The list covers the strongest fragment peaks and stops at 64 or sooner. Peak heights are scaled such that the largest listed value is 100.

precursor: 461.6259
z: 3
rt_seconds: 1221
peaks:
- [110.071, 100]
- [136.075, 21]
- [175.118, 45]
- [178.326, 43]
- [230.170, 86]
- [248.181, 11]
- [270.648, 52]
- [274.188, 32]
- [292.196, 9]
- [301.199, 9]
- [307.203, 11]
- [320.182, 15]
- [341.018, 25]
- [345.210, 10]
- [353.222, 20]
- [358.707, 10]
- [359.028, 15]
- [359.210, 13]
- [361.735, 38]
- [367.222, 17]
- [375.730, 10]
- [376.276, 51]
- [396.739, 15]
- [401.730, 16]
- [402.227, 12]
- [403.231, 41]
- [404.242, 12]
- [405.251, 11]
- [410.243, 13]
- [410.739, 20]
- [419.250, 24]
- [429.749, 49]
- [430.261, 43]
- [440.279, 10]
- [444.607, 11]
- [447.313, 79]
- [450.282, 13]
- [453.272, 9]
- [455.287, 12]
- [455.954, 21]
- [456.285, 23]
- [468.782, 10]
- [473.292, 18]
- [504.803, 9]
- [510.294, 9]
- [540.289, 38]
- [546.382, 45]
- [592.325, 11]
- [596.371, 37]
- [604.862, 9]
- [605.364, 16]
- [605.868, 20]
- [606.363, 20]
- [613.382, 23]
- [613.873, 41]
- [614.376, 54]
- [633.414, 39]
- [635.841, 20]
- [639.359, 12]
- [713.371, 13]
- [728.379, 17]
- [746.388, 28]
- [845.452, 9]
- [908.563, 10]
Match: [+229.1629]-RLNHSVAK[+229.1629] - high
Monoisotopic mass: 1381.8560 Da | Explained intensity: 37% | Bond coverage: 5 of 7 | From protein: SNARE-associated protein Snapin (SNAPIN, O95295) | Position in protein: 108-115 | Species: Homo sapiens | Order taken from the database: R1-N3
Peak annotations:
- 376.28: y1
- 447.31: y2
- 546.38: y3
- 633.41: y4
- 307.20: b3(2+)
- 375.73: b4(2+)
- 419.25: b5(2+)
- 468.78: b6(2+)
- 596.37: b3-NH3
- 367.22: b4-NH3(2+)
- 410.24: b5-H2O(2+)
- 410.74: b5-NH3(2+)
- 455.95: p-NH3(3+)
- 110.07: imm(H)
- 230.17: cleaved tag
- 456.29: p-NH3(3+) 13C

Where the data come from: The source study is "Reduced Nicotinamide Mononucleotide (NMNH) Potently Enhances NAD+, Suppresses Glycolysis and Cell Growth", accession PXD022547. Sample source (organism): Homo sapiens. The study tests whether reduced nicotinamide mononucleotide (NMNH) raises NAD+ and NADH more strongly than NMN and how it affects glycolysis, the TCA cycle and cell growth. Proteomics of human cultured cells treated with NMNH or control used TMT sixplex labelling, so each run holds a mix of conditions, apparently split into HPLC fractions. Sample details: material: cultured cells. For digestion, trypsin was used. Instrument: Orbitrap Fusion Lumos; fragmentation: HCD.